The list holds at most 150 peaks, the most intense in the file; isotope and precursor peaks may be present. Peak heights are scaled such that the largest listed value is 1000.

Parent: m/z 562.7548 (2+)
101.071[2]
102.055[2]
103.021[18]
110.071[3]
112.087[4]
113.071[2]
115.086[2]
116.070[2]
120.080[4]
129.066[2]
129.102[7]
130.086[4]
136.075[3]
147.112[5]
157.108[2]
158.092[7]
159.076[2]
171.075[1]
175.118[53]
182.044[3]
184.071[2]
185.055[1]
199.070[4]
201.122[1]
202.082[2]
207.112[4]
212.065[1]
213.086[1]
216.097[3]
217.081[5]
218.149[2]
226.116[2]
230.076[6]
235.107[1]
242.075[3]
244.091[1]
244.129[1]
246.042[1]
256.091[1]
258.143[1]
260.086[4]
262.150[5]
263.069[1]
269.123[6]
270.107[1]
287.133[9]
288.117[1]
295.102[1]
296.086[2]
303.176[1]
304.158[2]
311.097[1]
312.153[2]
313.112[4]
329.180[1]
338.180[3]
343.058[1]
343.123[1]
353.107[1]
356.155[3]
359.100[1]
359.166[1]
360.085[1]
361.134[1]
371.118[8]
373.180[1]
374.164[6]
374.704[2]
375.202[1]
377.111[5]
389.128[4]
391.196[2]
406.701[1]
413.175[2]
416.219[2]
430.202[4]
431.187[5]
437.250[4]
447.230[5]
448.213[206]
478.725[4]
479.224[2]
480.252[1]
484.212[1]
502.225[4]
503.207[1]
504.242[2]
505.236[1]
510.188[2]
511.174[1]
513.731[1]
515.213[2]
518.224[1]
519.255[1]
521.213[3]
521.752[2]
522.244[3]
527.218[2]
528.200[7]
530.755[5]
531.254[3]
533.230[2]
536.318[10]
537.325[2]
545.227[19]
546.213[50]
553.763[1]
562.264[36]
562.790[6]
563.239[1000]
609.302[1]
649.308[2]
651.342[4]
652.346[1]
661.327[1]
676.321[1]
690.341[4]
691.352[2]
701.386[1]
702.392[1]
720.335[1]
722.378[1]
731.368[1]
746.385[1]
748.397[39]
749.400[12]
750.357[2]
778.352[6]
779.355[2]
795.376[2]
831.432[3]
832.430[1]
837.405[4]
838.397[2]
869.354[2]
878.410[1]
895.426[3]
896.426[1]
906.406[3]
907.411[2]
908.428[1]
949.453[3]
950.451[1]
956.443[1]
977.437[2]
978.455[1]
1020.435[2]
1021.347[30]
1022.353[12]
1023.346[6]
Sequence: NDM(+15.99)PDVVYR, very strong, 99%
Chemical formula: C47H73N13O17S; Theoretical neutral mass: 1123.4968 Da; Cleavages seen: 7 of 8; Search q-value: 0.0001; Protein: Protein translocase subunit SecA (secA, Q9KPH4); Residues: 422-430; Neutral mass: 1123.495 Da
Peaks accounted for: 112.087 is Imm-R-NH3, 136.075 is Imm-Y, 157.108 is y(1)-H2O, 158.092 is y(1)-NH3, 175.118 is y(1), 202.082 is a(2), 212.065 is b(2)-H2O, 213.086 is int. PD, 230.076 is b(2), 263.069 is int. DM(+15.99), 312.153 is int. PDV, 313.112 is b(3)-CH4SO, 338.180 is y(2), 359.100 is b(3)-H2O, 360.085 is b(3)-NH3, 374.704 is y(6)++, 375.202 is y(6)++ iso1, 377.111 is b(3), 416.219 is y(7)-CH4SO++, 437.250 is y(3), 448.213 is y(7)++, 530.755 is prec-CH4SO++, 531.254 is prec-CH4SO++ iso1, 536.318 is y(4), 537.325 is y(4) iso1, 651.342 is y(5), 652.346 is y(5) iso1, 731.368 is y(6)-NH3, 748.397 is y(6), 749.400 is y(6) iso1, 831.432 is y(7)-CH4SO, 832.430 is y(7)-CH4SO iso1, 878.410 is y(7)-NH3, 895.426 is y(7), 896.426 is y(7) iso1

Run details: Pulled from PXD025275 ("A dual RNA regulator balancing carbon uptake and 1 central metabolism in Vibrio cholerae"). The biological material was derived from Vibrio cholerae O1 biovar El Tor str. N16961. Recorded for this sample: material: cell lysate immunoprecipitate; genotype: wild type with SPA-tagged vcdP over-expression plasmid; treatment: anti-FLAG pull-down; medium: LB; time: mid-log phase. The digest was prepared with trypsin. The measurements used Q Exactive Plus as the mass spectrometer and HCD for fragmentation.